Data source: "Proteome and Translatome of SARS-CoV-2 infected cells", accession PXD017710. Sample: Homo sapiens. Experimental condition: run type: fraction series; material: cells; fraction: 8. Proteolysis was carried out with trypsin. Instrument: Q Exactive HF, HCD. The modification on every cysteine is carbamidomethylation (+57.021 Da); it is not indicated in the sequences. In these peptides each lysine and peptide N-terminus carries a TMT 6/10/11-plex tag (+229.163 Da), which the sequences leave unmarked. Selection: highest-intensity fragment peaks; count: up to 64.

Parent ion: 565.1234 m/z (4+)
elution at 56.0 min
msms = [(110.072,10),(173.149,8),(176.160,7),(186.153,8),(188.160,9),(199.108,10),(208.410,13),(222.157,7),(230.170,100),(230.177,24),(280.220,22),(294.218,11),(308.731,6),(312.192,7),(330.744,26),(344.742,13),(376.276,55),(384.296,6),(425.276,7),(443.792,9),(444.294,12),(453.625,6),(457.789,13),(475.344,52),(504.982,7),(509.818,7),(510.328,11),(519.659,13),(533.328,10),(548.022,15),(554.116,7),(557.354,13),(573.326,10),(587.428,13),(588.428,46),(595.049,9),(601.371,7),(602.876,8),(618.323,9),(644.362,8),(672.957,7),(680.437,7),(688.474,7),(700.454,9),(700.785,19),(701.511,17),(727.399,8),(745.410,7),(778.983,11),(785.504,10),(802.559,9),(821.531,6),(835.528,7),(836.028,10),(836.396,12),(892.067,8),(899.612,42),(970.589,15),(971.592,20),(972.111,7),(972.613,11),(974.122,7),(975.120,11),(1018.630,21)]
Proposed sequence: KTPESKPTILVK
Confidence: 99%
Alternatives: none close
Modifications: only the fixed ones
Chemical formula: C93[13C]16H189N19[15N]4O26
Error: +2.3 ppm
Intensity explained: 52%
Bonds covered: 9 of 11
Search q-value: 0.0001
From protein: RRP15-like protein (RRP15, Q9Y3B9)
Neutral mass: 2256.464 Da
Peak assignments:
| m/z | ion |
|---|---|
| 230.170 | cleaved tag |
| 376.276 | y1+ |
| 475.344 | y2+ |
| 588.428 | y3+ |
| 899.612 | y6+ |
| 701.511 | y4+ |
| 344.742 | b2++ |
| 587.428 | b1+ |
| 519.659 | b8+++ |
| 457.789 | b4++ |
| 557.354 | b9+++ |
| 294.218 | b1++ |
| 778.983 | b8++ |
| 785.504 | y10++ |
| 836.028 | y11++ |
| 595.049 | b10+++ |
| 802.559 | y5+ |
| 892.067 | b10++ |
| 425.276 | internal-PTIL |
| 688.474 | b2+ |
| 312.192 | internal-PTI |
| 835.528 | b9++ |
| 453.625 | b6+++ |